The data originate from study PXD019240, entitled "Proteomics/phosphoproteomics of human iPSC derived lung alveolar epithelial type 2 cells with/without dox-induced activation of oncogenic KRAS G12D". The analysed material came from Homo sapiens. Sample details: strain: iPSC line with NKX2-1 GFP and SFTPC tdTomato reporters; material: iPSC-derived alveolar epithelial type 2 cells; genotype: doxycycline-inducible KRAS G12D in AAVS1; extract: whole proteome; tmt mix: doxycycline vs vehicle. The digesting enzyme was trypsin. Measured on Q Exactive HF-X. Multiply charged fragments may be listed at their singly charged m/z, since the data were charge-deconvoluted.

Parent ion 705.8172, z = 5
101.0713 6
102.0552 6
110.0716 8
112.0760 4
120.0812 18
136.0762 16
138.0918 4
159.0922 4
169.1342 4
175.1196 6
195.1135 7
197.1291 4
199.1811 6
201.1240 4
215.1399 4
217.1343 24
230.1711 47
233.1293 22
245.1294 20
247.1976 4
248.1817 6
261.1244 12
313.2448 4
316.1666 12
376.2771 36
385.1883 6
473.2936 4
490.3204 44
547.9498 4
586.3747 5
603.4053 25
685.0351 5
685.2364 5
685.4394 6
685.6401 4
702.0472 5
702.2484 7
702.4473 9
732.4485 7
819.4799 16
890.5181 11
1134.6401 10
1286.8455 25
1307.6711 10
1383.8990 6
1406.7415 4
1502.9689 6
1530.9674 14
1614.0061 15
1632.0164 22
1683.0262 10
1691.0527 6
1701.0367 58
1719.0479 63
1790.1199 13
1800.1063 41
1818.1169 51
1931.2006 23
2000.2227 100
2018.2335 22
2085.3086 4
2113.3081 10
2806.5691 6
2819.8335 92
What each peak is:
| m/z | ion |
|---|---|
| 376.2771 | y1 |
| 490.3204 | y2 |
| 603.4053 | y3 |
| 732.4485 | y4 |
| 819.4799 | y5 |
| 890.5181 | y6 |
| 1134.6401 | y8 |
| 1286.8455 | b5 |
| 1383.8990 | b6 |
| 1530.9674 | b7 |
| 1632.0164 | b8 |
| 1719.0479 | b9 |
| 1818.1169 | b10 |
| 1931.2006 | b11 |
| 2018.2335 | b12 |
| 473.2936 | y2-NH3 |
| 586.3747 | y3-NH3 |
| 1614.0061 | b8-H2O |
| 1701.0367 | b9-H2O |
| 1800.1063 | b10-H2O |
| 2000.2227 | b12-H2O |
| 2113.3081 | b13-H2O |
| 1502.9689 | a7 |
| 1691.0527 | a9 |
| 1790.1199 | a10 |
| 201.1240 | int. LS |
| 217.1343 | int. PF-CO |
| 233.1293 | int. PY-CO |
| 245.1294 | int. PF |
| 261.1244 | int. PY |
| 316.1666 | int. PFA |
| 102.0552 | imm E |
| 120.0812 | imm F |
| 136.0762 | imm Y |
| 230.1711 | tag ion |
Proposed sequence: (tmt)-K(tmt)K(tmt)NVEPFTSVLSLPYPFASEINK(tmt) [99%]
Molecular formula: C154[13C]16H270N32[15N]4O43 | Calculated mass: 3524.0466 Da | Mass error: +0.9 ppm | Explained intensity: 77% | Protein's organism: Homo sapiens | Measured neutral mass: 3524.050 Da | Residues the ladder does not order: K1-E5, L13-Y15, P16-F17